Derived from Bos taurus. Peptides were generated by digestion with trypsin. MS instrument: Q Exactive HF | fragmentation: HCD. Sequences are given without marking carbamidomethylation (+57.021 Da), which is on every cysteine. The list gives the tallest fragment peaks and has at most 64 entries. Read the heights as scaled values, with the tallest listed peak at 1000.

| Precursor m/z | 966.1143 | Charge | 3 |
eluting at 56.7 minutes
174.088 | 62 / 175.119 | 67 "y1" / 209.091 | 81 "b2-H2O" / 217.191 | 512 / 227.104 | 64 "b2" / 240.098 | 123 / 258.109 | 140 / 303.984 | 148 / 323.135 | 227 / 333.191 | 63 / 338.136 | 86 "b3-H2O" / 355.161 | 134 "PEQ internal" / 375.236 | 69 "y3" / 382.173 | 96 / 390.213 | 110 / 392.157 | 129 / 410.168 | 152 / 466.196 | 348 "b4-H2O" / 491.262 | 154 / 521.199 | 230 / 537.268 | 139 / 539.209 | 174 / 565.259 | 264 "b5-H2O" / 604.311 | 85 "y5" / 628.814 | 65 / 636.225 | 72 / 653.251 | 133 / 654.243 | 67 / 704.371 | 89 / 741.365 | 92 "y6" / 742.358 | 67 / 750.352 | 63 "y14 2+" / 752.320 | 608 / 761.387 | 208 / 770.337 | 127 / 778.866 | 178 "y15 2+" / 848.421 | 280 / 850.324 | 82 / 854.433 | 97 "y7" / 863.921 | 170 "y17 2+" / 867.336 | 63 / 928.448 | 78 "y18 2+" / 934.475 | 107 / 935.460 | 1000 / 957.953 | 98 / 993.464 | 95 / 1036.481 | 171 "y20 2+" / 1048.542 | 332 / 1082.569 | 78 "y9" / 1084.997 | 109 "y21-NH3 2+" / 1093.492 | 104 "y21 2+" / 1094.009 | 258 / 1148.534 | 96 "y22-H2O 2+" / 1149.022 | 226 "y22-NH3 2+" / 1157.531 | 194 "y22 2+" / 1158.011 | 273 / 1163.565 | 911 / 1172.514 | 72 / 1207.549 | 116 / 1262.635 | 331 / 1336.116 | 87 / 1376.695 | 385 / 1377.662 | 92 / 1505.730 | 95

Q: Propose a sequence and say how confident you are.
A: EPEQVQNSEEGLGGGSSEDLLHNDTVR (0.99)
Likely interfering peptide: EPNSENVDISSGGGVTGWK [z=2] - y2 333.191, y3 390.213, y4 491.262, y7 704.371, b7 770.337, y9 848.421, y10 935.460, y11 1048.542, y12 1163.565, b11 1172.514, y13 1262.635, y15 1505.730